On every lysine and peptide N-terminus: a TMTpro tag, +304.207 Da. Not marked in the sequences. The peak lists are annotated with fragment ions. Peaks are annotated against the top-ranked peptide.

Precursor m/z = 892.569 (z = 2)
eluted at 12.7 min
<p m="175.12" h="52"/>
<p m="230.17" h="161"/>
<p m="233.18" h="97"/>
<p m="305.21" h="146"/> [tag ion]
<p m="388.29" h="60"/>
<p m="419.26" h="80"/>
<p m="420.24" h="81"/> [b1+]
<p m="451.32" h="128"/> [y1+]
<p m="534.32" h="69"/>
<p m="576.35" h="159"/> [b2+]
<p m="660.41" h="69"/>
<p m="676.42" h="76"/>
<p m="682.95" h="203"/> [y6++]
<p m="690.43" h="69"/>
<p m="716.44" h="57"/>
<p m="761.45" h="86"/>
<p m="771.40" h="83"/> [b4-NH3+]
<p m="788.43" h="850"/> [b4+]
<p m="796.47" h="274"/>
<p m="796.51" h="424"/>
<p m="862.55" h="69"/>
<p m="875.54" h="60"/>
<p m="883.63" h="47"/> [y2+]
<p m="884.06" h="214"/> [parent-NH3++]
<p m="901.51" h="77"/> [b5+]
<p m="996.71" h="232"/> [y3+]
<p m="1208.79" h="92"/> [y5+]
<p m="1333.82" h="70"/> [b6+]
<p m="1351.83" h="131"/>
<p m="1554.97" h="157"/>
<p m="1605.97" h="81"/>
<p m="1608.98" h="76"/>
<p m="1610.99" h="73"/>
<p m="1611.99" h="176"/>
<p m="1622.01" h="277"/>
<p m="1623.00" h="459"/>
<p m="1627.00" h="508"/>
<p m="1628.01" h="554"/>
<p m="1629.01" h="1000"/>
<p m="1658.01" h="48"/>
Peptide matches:
1. DRPDIKK: 99%
Elemental formula: C61[13C]21H141N15[15N]6O21
Calculated mass: 1783.1138 Da
Explained intensity: 31%
Cleavages seen: 5 of 6
Residues whose order the peaks leave open: P3-D4

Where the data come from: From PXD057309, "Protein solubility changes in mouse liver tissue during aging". Sample: Mus musculus. Liver fractions run on short gels, in-gel trypsin digestion, TMT 18-plex labelling, pooled, basic pH reverse-phase offline fractionation, nano C18 acidic LC-MS/MS (90 min) in data-dependent HCD mode. Conditions of this sample: run type: fraction series; material: liver; fraction: 48. Enzyme: trypsin. Note that the data were acquired on Orbitrap Exploris 480 with HCD fragmentation.